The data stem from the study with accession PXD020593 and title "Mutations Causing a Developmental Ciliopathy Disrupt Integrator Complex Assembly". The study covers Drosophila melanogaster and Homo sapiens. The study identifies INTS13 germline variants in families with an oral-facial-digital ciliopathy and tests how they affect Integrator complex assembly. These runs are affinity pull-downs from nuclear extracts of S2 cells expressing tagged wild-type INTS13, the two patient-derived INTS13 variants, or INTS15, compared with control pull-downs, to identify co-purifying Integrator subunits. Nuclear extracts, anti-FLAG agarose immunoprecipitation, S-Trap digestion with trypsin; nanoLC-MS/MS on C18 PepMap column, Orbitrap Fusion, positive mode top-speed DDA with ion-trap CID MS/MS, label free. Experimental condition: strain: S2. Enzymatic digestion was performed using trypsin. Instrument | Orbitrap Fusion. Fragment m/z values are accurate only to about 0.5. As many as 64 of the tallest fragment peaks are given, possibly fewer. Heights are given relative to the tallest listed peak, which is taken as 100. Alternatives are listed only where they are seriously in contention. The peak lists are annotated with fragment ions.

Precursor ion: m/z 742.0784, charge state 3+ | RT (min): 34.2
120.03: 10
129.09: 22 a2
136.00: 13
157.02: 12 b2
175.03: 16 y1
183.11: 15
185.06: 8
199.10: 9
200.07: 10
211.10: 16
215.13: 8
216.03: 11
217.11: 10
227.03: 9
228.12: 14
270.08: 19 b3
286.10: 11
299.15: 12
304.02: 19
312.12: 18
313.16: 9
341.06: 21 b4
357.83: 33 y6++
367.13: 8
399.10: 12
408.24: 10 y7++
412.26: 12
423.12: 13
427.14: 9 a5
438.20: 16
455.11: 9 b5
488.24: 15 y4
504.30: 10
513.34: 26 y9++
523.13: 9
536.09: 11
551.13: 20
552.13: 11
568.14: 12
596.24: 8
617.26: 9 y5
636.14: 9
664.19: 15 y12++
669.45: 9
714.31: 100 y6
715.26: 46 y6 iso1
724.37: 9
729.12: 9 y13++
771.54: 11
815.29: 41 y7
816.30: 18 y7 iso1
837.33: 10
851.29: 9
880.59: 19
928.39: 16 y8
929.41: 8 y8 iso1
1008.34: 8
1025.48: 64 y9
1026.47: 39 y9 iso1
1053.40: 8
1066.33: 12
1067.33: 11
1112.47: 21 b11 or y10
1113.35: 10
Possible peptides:
1. GVLANLISESQSPLTPESIIR: 0.99
Mods: none | Molecular formula: C97H166N26O33 | Calculated mass: 2223.2111 Da | Precursor error: +1.0 ppm | Matched intensity: 55% | Cleavages seen: 13 of 20 | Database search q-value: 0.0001 | Protein's organism: Drosophila melanogaster | Order not shown by the fragments: G1-V2, L6-S8, S10-S12, S18-I20